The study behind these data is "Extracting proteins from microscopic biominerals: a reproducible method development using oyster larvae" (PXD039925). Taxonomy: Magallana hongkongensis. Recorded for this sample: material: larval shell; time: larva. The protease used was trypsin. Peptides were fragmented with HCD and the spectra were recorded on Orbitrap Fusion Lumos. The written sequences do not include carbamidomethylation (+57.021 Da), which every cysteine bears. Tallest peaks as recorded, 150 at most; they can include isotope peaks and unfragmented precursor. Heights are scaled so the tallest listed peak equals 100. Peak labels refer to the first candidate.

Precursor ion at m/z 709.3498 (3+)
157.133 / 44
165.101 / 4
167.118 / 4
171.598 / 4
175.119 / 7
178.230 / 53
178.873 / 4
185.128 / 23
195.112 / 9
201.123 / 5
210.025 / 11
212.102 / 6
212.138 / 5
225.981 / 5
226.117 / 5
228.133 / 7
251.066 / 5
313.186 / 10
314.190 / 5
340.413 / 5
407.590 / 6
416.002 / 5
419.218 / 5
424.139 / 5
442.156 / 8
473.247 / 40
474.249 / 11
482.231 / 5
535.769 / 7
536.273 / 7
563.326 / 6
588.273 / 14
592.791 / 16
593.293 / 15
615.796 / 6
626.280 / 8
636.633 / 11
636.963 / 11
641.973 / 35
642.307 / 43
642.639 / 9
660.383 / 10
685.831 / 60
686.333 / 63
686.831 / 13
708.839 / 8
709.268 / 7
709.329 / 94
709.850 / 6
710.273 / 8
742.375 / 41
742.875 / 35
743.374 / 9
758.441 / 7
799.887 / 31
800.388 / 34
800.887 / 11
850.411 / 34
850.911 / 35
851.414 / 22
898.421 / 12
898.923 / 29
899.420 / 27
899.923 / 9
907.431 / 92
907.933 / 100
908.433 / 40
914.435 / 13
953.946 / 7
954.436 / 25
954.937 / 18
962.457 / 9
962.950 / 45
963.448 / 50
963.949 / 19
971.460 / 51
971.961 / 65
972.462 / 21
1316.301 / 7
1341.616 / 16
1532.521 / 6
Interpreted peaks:
175.12: y(1) +R
473.25: y(4) +NSP
588.27: y(5) +N[Deamidated]
914.44: y(8) +PTQ
535.77: y(9)++ +R
592.79: y(10)++ +N
685.83: y(11)++ +W
742.38: y(12)++ +I
799.89: y(13)++ +D
850.41: y(14)++ +T
907.43: y(15)++ +N
971.46: y(16)++ +Q
185.13: b(2) +AL
313.19: b(3) +Q
898.42: y(15)-H2O++
898.92: y(15)-NH3++
962.46: y(16)-H2O++
962.95: y(16)-NH3++
167.12: b(2)-H2O
626.28: b(6)-NH3
157.13: a(2)
474.25: y(4) 13C
536.27: y(9)++ 13C
593.29: y(10)++ 13C
686.33: y(11)++ 13C
686.83: y(11)++ 13C2
742.88: y(12)++ 13C
743.37: y(12)++ 13C2
800.39: y(13)++ 13C
800.89: y(13)++ 13C2
850.91: y(14)++ 13C
851.41: y(14)++ 13C2
899.42: y(15)-NH3++ 13C
899.92: y(15)-NH3++ 13C2
907.93: y(15)++ 13C
908.43: y(15)++ 13C2
963.45: y(16)-NH3++ 13C
963.95: y(16)-NH3++ 13C2
971.96: y(16)++ 13C
972.46: y(16)++ 13C2
Candidate peptides:
* ALQNTDIWNRPTQN[Deamidated]NSPR [0.98]
Modifications: deamidation on N14; Molecular formula: C89H140N30O31; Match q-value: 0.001; Order not shown by the fragments: A1-L2, P11-Q13, N15-P17